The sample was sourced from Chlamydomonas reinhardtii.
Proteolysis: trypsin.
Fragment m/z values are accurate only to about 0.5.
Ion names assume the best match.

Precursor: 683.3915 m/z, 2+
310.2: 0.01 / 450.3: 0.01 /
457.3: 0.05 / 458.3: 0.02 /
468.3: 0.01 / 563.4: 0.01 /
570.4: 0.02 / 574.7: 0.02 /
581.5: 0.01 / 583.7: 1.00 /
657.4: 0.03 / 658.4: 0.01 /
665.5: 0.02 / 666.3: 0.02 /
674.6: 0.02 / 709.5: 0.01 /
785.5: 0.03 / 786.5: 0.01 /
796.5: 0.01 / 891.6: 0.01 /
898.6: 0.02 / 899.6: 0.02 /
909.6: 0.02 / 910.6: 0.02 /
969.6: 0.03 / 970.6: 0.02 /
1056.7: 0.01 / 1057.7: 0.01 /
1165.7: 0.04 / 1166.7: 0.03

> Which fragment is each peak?
310.2 (y2); 457.3 (y3); 458.3 (y3 13C); 563.4 (b6-H2O); 570.4 (y4); 581.5 (b6); 583.7 (y10++); 657.4 (y5); 658.4 (y5 13C); 674.6 (prec-H2O++); 709.5 (b7); 785.5 (y6); 786.5 (y6 13C); 796.5 (b8); 891.6 (b9-H2O); 898.6 (y7); 909.6 (b9); 969.6 (y8); 1056.7 (b10); 1057.7 (b10 13C); 1165.7 (y10); 1166.7 (y10 13C)

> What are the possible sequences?
SLPVALQSLFYK
How sure: 99%

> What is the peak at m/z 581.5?
The identity of the m/z 581.5 peak is b6: the first 6 residues (SLPVAL), charge 1+.

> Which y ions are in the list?
y2, y3, y4, y5, y6, y7, y8 and y10.

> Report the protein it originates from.
ubiquitinyl hydrolase 1 (CHLRE_07g336200v5, A0A2K3DKA3), residues 230 to 241.